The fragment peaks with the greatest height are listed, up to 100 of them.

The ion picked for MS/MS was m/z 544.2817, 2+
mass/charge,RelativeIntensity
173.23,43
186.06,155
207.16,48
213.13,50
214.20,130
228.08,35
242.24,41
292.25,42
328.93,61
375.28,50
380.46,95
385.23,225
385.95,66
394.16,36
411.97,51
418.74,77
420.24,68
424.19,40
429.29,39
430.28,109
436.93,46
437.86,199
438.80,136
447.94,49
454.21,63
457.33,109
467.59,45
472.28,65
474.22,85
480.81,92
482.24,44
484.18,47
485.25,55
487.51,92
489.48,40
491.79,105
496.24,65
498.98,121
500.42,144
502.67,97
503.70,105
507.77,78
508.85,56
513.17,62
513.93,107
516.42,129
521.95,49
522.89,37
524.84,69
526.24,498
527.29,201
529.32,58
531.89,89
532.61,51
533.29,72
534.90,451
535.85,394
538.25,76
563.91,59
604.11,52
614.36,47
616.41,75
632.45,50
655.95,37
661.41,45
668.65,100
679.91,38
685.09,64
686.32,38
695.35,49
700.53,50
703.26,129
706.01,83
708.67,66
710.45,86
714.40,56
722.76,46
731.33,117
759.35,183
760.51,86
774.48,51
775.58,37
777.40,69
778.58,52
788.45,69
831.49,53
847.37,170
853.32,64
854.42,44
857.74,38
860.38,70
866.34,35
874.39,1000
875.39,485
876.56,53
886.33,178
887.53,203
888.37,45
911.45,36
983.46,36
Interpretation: NVDGAM(+15.99)VPLR, probability 98%
Modifications: oxidation on M6 | Formula: C45H78N14O15S | Precursor error: -0.3 ppm | Share of listed intensity explained: 33% | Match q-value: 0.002 | Source protein: S-adenosylmethionine synthase (KP509_11G098500, A0A8T2TVQ1) | Protein's organism: Ceratopteris richardii | Precursor neutral mass: 1086.549 Da | Residues whose order the peaks leave open: G4-M6, P8-R10
Ions assigned:
186.06 → a2
214.20 → b2
380.46 → y7^2
385.23 → y3
437.86 → y8^2
487.51 → y9^2
534.90 → parent-H2O^2
604.11 → b6
703.26 → b7
759.35 → y7
760.51 → y7 13C
874.39 → y8
875.39 → y8 13C

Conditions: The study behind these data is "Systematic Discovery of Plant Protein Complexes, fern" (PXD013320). organism=Ceratopteris richardii. Recorded for this sample: run type: fraction series; material: frond extract; extract: native extract, size exclusion chromatography. Enzymatic digestion was performed using trypsin. Analysis was carried out on Orbitrap Fusion. MS2 resolution: low (0.5 m/z tolerance).